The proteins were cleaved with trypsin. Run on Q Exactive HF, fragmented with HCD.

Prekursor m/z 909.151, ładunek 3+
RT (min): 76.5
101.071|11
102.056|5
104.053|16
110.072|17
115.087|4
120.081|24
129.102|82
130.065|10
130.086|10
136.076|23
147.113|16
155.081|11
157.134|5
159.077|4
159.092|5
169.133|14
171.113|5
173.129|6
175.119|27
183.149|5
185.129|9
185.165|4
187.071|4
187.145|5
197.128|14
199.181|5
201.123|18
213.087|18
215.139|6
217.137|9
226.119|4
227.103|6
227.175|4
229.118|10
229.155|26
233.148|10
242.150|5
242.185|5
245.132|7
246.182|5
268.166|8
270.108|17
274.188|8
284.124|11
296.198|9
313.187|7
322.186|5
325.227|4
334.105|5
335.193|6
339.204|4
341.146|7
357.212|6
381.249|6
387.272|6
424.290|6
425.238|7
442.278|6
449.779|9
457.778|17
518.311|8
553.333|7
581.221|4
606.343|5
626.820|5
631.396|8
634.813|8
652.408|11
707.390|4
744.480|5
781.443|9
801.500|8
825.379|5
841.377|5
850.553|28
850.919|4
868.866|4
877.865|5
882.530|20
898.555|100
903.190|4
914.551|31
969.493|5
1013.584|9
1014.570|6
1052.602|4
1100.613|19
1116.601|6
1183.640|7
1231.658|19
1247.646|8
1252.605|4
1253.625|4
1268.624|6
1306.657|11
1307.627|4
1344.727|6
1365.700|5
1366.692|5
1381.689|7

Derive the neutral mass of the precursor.
The value is 2724.431 Da, the product of (m/z − 1.00728) and 3.

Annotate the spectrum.
175.119 y1 +R, 274.188 y2 +V, 387.272 y3 +L, 518.311 y4 +M, 631.396 y5 +I, 744.480 y6 +L, 801.500 y7 +G, 898.555 y8 +P, 449.779 y8^2, 1013.584 y9 +D, 1100.613 y10 +S, 1231.658 y11 +M, 1344.727 y12 +I, 229.118 b2 +DL, 357.212 b3 +K, 553.333 b5 +PV, 652.408 b6 +V, 781.443 b7 +E, 1268.624 b12, 634.813 b12^2, 1381.689 b13 +L, 339.204 b3-H2O, 268.166 b5-H2O^2, 201.123 a2, 270.108 int(GPD), 284.124 int(PDA), 296.198 int(PVV), 334.105 int(EM[Oxidation]G), 341.146 int(GPDA), 381.249 int(PGLI), 424.290 int(KPVV), 425.238 int(PVVE), 102.056 Imm-E, 104.053 Imm-M

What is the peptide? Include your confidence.
1) DLKPVVEM[Oxidation]GPDALIMSDPGLIMLVR | 90%
2) DLKPVVEMGPDALIM[Oxidation]SDPGLIMLVR | 5%
The site of the modification is ambiguous.

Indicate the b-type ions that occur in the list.
b2, b3, b5, b6, b7, b12 and b13.

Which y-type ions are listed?
y1, y2, y3, y4, y5, y6, y7, y8, y9, y10, y11 and y12.

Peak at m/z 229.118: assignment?
m/z 229.118: b2, the first 2 residues (DL), charge 1+.

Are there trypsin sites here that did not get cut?
Count: 0.